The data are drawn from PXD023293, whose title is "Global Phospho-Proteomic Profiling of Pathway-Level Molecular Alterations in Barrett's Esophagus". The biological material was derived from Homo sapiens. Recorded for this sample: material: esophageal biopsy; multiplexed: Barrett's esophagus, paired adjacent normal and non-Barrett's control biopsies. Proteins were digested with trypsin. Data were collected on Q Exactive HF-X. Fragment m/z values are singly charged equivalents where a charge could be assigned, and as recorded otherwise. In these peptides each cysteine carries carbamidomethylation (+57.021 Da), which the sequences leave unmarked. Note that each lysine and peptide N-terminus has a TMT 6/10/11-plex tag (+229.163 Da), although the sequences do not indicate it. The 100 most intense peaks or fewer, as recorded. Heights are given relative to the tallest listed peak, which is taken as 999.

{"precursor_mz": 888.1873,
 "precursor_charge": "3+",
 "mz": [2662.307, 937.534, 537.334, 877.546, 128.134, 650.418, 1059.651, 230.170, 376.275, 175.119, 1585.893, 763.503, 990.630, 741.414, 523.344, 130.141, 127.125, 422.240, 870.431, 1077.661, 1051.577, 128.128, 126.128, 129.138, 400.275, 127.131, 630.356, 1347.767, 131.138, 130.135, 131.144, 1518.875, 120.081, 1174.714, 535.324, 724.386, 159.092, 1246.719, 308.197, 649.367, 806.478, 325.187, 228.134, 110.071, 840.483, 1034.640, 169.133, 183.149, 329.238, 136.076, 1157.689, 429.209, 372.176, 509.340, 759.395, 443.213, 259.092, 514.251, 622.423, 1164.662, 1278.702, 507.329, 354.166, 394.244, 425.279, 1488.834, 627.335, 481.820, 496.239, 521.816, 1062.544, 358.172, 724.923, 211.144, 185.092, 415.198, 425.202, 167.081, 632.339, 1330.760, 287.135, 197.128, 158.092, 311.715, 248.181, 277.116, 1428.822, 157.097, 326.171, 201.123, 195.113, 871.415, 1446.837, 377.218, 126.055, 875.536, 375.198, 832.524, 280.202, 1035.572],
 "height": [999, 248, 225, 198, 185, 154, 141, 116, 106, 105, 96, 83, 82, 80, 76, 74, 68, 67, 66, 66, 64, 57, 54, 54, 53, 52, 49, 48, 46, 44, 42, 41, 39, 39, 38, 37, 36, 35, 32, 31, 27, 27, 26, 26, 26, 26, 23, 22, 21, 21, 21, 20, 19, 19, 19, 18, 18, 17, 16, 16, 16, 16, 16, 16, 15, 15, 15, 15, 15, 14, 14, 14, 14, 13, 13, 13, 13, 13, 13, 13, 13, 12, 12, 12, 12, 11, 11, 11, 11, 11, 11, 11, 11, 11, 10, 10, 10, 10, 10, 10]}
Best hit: VAHILNISPPLNLNPVW(+31.99)FK
Posterior probability: 90%
Next best: none
Formula: C121[13C]8H202N28[15N]2O30
Mass error: -0.4 ppm
Share of listed intensity explained: 62%
Backbone bonds with an ion: 17 of 18
Source protein: Hydroxysteroid dehydrogenase-like protein 2 (HSDL2, Q6YN16)
Protein positions: 145-163
Observed mass: 2661.540 Da
Residues whose order the peaks leave open: P10-L11
Ion assignments: 376.275 y1; 523.344 y2; 741.414 y3; 840.483 y4; 937.534 y5; 1051.577 y6; 1164.662 y7; 1278.702 y8; 1488.834 y10; 1585.893 y11; 329.238 b1; 400.275 b2; 537.334 b3; 650.418 b4; 763.503 b5; 877.546 b6; 990.630 b7; 1077.661 b8; 1174.714 b9; 724.386 y3-17; 1059.651 b8-18; 1157.689 b9-17; 509.340 a3; 622.423 a4; 157.097 internal-SP-28; 167.081 internal-SP-18; 169.133 internal-PV-28; 183.149 internal-PL-28; 185.092 internal-SP; 195.113 internal-PP; 197.128 internal-PV; 201.123 internal-IS; 211.144 internal-PL; 228.134 internal-LN; 308.197 internal-PPL; 325.187 internal-PLN; 415.198 internal-PVW(+31.99); 422.240 internal-PPLN; 535.324 internal-PPLNL; 649.367 internal-PPLNLN; 110.071 H immonium; 120.081 F immonium; 159.092 W immonium; 230.170 intact tag; 126.128 reporter ion; 127.125 reporter ion; 127.131 reporter ion; 128.128 reporter ion; 128.134 reporter ion; 129.138 reporter ion; 130.135 reporter ion; 130.141 reporter ion; 131.138 reporter ion; 131.144 reporter ion